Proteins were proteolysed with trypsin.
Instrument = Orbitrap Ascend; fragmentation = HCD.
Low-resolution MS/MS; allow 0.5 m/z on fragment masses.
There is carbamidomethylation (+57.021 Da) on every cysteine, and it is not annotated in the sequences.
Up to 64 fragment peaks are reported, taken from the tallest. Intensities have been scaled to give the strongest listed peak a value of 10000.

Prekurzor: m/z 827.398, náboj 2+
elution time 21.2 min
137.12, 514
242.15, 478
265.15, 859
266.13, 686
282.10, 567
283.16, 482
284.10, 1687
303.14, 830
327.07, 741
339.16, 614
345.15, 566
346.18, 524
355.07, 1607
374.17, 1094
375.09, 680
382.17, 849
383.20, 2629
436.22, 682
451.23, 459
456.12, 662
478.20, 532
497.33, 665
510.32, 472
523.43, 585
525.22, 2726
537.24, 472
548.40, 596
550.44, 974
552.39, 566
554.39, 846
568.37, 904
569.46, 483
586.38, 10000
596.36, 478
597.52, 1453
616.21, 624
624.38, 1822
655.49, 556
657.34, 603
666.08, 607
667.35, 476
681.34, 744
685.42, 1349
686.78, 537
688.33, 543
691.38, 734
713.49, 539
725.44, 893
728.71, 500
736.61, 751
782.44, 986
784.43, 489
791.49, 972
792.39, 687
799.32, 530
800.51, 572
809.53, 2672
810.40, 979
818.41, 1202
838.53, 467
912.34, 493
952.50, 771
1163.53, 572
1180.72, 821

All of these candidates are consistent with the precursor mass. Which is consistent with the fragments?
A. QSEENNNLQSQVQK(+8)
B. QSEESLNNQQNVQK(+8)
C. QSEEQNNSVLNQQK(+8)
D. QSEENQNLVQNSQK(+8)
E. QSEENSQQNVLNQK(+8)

It's A: QSEENNNLQSQVQK(+8). Counting the matched b and y ions gives 10 for A, 6 for B, 5 for C, 4 for D and 5 for E.

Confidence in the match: firm
Labelled peaks: y1-H2O at 137.12 | y2-H2O at 265.15 | b3-H2O at 327.07 | b3 at 345.15 | y3 at 382.17 | b4-H2O at 456.12 | y4 at 510.32 | y5 at 597.52 | y11++ at 655.49 | b6-NH3 at 685.42 | y6 at 725.44 | b7-NH3 at 799.32 | parent-H2O++ at 818.41 | y7 at 838.53 | b8-NH3 at 912.34 | y8 at 952.50 | y10-NH3 at 1163.53 | y10 at 1180.72